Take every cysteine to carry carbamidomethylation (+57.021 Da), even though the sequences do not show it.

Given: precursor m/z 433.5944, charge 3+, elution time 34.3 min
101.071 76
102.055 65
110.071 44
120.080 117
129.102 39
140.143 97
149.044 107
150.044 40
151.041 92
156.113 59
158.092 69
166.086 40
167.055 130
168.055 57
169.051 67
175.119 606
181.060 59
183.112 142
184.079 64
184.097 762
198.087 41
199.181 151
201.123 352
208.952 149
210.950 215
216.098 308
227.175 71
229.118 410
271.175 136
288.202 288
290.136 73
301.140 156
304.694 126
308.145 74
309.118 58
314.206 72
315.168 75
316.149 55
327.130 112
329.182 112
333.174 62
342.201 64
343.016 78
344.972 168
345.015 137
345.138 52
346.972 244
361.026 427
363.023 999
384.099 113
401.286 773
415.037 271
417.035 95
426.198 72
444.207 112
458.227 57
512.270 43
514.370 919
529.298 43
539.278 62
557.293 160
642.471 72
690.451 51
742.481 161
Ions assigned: Imm-Q at 101.07; Imm-E at 102.06; y1-NH3 at 158.09; y1 at 175.12; a2 at 201.12; b2 at 229.12; y2-NH3 at 271.18; y2 at 288.20; b3 at 316.15; internal-ESQ-H2O at 327.13; internal-SQL at 329.18; internal-ESQ at 345.14; y3 at 401.29; b4-H2O at 426.20; b4 at 444.21; internal-ESQL at 458.23; y4 at 514.37; a5 at 529.30; b5-H2O at 539.28; b5 at 557.29; y5 at 742.48
Candidates, best first:
* VESQLK[+100.0160]ILIR (very likely)
Mods: succinylation on K6; Precursor mass error: +0.6 ppm; Share of listed intensity explained: 43%; Backbone bonds with an ion: 8 of 9; Source protein: Aspartate aminotransferase, mitochondrial (Got2, P05202); Location: 304-313; Protein's organism: Mus musculus; Observed mass: 1297.761 Da; Stretches of unproven order: V1-E2

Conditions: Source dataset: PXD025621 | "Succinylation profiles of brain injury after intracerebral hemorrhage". Sampled organism(s): Mus musculus. Sample conditions: strain: C57BL/6; material: brain tissue; treatment: sham (saline injection); time: 3 days after surgery; extract: succinyllysine-enriched peptides. enzyme=trypsin. Spectra from Q Exactive HF, fragmentation method HCD.